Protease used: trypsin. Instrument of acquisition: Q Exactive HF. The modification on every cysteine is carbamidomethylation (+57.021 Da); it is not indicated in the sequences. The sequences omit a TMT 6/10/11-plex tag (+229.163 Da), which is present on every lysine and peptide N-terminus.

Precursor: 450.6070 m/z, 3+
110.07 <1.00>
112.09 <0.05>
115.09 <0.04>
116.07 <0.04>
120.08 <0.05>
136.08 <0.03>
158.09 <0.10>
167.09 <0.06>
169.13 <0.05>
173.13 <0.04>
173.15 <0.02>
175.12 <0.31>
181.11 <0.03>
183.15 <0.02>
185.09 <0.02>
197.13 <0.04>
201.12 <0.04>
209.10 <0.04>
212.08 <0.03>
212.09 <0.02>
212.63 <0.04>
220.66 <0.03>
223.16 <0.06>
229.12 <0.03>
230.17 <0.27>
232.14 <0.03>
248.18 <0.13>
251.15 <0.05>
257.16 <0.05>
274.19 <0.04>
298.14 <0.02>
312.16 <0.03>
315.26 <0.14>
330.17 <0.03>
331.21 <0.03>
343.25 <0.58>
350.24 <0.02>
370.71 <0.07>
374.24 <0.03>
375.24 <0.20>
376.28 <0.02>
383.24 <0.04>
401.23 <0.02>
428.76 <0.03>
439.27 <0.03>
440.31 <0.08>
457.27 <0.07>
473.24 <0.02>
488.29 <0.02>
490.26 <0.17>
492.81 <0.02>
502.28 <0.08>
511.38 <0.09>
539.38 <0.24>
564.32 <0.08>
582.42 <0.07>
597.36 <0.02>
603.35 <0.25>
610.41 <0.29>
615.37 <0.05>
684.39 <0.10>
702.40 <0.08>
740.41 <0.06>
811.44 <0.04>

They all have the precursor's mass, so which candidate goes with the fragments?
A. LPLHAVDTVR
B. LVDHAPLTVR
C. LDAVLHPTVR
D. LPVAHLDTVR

Choice D, LPVAHLDTVR.

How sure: almost certain
Fragment ions: 175.12 (y1), 274.19 (y2), 375.24 (y3), 490.26 (y4), 603.35 (y5), 740.41 (y6), 370.71 (y6²⁺), 811.44 (y7), 343.25 (b1), 440.31 (b2), 539.38 (b3), 610.41 (b4), 374.24 (b5²⁺), 488.29 (b7²⁺), 158.09 (y1-NH3), 257.16 (y2-NH3), 473.24 (y4-NH3), 315.26 (a1), 511.38 (a3), 582.42 (a4), 169.13 (int(PV-CO)), 173.13 (int(TV-CO)), 181.11 (int(AH-CO)), 197.13 (int(PV)), 201.12 (int(TV)), 209.10 (int(AH)), 223.16 (int(HL-CO)), 229.12 (int(LD)), 251.15 (int(HL)), 312.16 (int(LDT-H2O)), 330.17 (int(LDT)), 110.07 (Imm-H), 112.09 (Imm-R-NH3), 230.17 (intact tag)